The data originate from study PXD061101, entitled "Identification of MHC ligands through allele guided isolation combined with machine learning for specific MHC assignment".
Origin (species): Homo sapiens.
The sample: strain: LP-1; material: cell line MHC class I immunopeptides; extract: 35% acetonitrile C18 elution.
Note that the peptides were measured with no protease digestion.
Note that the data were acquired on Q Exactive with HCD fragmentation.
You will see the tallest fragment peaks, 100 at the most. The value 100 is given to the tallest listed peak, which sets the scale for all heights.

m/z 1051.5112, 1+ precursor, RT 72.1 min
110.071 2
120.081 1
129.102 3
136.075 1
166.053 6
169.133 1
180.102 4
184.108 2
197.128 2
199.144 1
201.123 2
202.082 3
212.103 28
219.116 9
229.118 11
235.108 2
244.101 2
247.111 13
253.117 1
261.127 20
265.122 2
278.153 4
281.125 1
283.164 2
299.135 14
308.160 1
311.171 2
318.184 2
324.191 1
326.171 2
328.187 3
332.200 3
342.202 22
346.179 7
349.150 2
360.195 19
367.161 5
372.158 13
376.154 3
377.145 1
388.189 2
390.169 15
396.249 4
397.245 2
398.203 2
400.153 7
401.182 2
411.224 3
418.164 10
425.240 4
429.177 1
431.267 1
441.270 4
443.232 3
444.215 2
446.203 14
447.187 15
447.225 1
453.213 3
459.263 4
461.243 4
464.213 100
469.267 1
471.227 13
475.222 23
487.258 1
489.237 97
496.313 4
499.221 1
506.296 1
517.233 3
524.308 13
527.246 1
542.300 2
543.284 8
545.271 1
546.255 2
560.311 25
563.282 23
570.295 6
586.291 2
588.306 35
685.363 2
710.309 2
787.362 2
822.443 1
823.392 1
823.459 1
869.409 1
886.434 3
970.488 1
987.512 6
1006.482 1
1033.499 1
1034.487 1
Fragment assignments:
253.117,y2
367.161,y3
464.213,y4
563.282,y5
229.118,b2
342.202,b3
489.237,b4
588.306,b5
685.363,b6
886.434,b8
235.108,y2-H2O
349.150,y3-H2O
446.203,y4-H2O
447.187,y4-NH3
545.271,y5-H2O
546.255,y5-NH3
425.240,b4-CH4SO
471.227,b4-H2O
524.308,b5-CH4SO
570.295,b5-H2O
869.409,b8-NH3
201.123,a2
461.243,a4
560.311,a5
987.512,parent-CH4SO
1033.499,parent-H2O
1034.487,parent-NH3
169.133,int VP-CO
184.108,int PN-CO
197.128,int VP
202.082,int NS
212.103,int PN
219.116,int M[Oxidation]V-CO
247.111,int M[Oxidation]V
261.127,int IM[Oxidation]
281.125,int PNS-H2O
299.135,int PNS
311.171,int VPN
360.195,int IM[Oxidation]V
372.158,int EIM[Oxidation]-H2O
390.169,int EIM[Oxidation]
398.203,int VPNS
120.081,imm(F)
Top hit: VEIM[Oxidation]VPNSF
Estimated confidence: confident
Calculated mass: 1050.5056 Da
Explained intensity: 78%
Bond coverage: 7 of 8
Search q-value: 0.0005
Stretches of unproven order: V1-E2